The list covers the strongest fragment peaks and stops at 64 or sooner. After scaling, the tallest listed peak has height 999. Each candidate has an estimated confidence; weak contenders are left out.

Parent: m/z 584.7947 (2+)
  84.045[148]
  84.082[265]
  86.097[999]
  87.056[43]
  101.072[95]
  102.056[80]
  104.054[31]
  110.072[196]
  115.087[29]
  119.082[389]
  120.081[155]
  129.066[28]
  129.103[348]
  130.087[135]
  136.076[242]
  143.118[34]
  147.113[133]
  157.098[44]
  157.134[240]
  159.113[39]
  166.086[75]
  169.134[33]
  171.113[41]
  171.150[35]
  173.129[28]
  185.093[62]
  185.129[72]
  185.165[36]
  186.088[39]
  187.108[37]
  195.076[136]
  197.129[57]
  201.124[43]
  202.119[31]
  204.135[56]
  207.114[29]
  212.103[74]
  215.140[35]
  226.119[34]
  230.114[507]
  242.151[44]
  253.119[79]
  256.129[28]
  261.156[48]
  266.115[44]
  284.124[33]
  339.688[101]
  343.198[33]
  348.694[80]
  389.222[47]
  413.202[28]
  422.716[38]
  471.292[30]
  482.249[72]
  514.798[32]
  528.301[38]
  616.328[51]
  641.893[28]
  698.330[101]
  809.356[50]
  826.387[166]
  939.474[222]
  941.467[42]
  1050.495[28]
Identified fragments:
m/z 166.086: y1 +F
m/z 253.119: y2 +S
m/z 698.330: y6
m/z 826.387: y7 +Q
m/z 939.474: y8 +I
m/z 230.114: b2 +TQ
m/z 343.198: b3 +I
m/z 809.356: y7-NH3
m/z 212.103: b2-H2O
m/z 202.119: a2
m/z 84.045: imm Q-NH3
m/z 86.097: imm L/I
m/z 101.072: imm Q
m/z 104.054: imm M
m/z 120.081: imm F
Peptide: TQIQGRTMSF [very strong]
Modified residues: none | Theoretical neutral mass: 1167.5706 Da | Error: +3.6 ppm | Explained intensity: 42% | Backbone bonds with an ion: 5 of 9 | Protein match: Large ribosomal subunit protein uL6 (rplF, A0A0K2G9V7) | Position in protein: 96-105 | Organism: Nitrospira moscoviensis | Measured neutral mass: 1167.575 Da | Cleavage: one end was not made by the enzyme

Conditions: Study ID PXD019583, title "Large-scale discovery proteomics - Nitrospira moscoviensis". Organism of origin: Nitrospira moscoviensis. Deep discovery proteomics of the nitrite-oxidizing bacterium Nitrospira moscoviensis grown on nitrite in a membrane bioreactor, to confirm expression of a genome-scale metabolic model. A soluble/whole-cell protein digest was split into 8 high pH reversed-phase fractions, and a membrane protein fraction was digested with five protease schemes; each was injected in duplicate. Conditions of this sample: strain: M-1; genome: NZ_CP011801.1; material: cells; medium: NOB mineral salts medium with nitrite; setting: membrane bioreactor, steady state; extract: membrane protein fraction (DDM solubilised). The protease used was trypsin. Spectra from Q Exactive.